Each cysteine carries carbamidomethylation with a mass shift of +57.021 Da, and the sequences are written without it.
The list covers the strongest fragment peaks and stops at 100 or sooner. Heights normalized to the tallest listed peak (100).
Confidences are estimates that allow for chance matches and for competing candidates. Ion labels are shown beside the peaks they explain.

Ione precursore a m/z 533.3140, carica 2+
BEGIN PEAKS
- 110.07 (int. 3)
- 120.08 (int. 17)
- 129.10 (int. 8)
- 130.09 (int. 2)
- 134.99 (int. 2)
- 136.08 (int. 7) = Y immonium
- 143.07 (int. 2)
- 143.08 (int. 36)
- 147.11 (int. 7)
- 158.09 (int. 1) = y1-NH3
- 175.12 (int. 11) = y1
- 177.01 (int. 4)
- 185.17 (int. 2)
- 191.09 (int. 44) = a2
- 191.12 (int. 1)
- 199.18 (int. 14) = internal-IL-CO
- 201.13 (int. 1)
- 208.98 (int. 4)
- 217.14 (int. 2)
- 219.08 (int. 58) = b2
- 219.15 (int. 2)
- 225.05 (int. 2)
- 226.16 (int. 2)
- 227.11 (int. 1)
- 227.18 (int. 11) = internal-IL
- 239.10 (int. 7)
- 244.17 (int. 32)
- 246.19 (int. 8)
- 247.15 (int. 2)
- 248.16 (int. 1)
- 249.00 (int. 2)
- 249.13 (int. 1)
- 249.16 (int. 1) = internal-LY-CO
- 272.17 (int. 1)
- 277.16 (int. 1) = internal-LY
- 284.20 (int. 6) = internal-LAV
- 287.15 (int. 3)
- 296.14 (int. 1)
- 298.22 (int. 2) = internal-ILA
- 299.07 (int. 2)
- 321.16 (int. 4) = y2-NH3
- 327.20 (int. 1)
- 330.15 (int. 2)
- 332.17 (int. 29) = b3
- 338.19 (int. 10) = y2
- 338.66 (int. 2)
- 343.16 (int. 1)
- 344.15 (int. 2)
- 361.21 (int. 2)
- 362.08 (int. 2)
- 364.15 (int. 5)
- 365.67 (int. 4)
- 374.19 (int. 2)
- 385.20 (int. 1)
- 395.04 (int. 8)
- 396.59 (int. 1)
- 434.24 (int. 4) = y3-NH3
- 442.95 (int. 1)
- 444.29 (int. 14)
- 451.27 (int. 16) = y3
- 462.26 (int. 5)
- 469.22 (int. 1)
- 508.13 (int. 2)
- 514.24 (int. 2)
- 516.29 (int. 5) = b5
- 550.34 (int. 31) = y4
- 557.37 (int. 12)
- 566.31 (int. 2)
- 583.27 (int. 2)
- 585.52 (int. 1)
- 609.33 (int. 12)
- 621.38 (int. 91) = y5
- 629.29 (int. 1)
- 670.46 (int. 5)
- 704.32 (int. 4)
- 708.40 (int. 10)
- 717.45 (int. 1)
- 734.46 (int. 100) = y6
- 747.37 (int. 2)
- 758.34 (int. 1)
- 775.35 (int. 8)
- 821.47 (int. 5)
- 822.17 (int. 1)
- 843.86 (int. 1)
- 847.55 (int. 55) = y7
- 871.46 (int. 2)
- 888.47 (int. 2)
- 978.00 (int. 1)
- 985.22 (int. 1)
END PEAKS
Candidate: SMILAVLYR
Estimated probability: 99%
Could also be: none
Modifications: none
Formula: C49H84N12O12S
Theoretical neutral mass: 1064.6052 Da
Precursor error: +7.7 ppm
Intensity explained: 63%
Bond coverage: 7 of 8
Protein match: Myelin protein zero-like protein 1 (MPZL1, O95297)
Position in protein: 184-192
Protein's organism: Homo sapiens
Measured neutral mass: 1064.613 Da
Residues the ladder does not order: S1-M2

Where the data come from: The sample was taken from Homo sapiens. Ions fragmented via HCD.